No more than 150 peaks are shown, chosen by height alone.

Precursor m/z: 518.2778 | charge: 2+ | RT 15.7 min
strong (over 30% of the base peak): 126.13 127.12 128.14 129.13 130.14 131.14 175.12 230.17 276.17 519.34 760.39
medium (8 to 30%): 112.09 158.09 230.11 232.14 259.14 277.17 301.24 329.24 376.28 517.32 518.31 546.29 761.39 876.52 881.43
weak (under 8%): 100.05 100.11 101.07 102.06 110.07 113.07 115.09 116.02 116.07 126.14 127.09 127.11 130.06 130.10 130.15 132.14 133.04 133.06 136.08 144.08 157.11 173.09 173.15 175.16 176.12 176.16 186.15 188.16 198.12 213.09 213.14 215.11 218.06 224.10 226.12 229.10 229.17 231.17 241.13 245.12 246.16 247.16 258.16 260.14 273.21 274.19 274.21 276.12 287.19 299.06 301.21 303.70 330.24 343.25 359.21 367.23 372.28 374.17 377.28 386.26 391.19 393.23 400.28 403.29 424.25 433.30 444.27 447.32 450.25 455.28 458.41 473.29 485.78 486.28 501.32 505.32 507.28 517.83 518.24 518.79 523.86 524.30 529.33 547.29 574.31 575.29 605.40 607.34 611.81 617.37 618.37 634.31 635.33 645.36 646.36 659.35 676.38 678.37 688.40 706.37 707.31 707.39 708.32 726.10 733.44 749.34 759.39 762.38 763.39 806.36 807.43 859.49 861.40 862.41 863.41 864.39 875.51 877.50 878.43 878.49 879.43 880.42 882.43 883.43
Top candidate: (+229.16)-VGC(+57.02)VDTR
Confidence: very high, 98%
Not ruled out: none close
Modifications: a TMT 6/10/11-plex tag on the N-terminus and carbamidomethylation on C3; Formula: C39[13C]4H75N12[15N]O14S
Fragment ions: 126.13 -> reporter, 127.12 -> reporter, 276.17 -> y2, 131.14 -> reporter, 130.14 -> reporter, 128.14 -> reporter, 230.17 -> intact tag, 129.13 -> reporter, 175.12 -> y1, 760.39 -> b5, 158.09 -> y1-NH3, 546.29 -> b3, 761.39 -> b5+i, 301.24 -> a1, 329.24 -> b1, 277.17 -> y2+i, 112.09 -> immonium R-NH3, 259.14 -> y2-NH3, 617.37 -> a4, 231.17 -> intact tag+i, 547.29 -> b3+i, 645.36 -> b4, 386.26 -> b2, 132.14 -> reporter+i, 157.11 -> y1-H2O, 258.16 -> y2-H2O, 126.14 -> reporter, 133.04 -> immonium C(cam), 374.17 -> y3-NH3, 646.36 -> b4+i, 618.37 -> a4+i, 176.12 -> y1+i, 330.24 -> b1+i, 260.14 -> y2-NH3+i, 391.19 -> y3

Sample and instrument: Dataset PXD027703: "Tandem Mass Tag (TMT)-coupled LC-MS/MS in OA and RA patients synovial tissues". Sample source (organism): Homo sapiens. Enzyme: trypsin. Instrument: Q Exactive, HCD.